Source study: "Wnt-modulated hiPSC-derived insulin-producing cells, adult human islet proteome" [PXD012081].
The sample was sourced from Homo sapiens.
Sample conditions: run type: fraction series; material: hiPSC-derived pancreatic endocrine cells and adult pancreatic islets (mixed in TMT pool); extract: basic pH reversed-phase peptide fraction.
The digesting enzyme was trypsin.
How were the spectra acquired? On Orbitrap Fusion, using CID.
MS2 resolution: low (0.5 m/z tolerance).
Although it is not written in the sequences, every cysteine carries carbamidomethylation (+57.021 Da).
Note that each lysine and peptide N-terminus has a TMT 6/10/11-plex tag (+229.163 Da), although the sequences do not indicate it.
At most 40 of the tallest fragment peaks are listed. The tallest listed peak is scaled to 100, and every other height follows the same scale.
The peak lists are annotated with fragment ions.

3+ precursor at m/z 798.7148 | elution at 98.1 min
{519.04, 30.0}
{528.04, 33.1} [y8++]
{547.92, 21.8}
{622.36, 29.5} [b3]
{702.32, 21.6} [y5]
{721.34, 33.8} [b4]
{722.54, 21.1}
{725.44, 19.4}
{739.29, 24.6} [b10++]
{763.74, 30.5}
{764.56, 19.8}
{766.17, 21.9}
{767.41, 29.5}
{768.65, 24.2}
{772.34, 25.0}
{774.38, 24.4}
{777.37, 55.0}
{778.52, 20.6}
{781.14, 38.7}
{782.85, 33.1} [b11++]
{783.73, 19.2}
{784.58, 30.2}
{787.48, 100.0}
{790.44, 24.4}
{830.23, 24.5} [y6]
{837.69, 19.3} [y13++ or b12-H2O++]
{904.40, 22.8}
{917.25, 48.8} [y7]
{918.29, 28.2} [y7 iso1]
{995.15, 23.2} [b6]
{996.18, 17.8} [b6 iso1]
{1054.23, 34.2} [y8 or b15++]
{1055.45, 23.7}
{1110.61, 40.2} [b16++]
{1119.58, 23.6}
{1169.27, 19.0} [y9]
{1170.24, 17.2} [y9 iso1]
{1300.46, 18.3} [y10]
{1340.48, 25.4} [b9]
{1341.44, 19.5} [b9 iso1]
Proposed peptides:
1. TYQVCNVMDHSQNNWLR - 99%
Modified residues: only the fixed ones; Elemental formula: C99[13C]4H157N30[15N]O31S2; Calculated monoisotopic mass: 2393.1208 Da; Precursor error: +0.7 ppm; Intensity explained: 45%; Backbone bonds with an ion: 10 of 16; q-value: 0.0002; Protein: Ephrin type-A receptor 3 (EPHA3, P29320); Position in protein: 67-83; Taxon: Homo sapiens; Observed mass: 2393.123 Da; Residues the ladder does not order: T1-Q3, C5-N6, N13-L16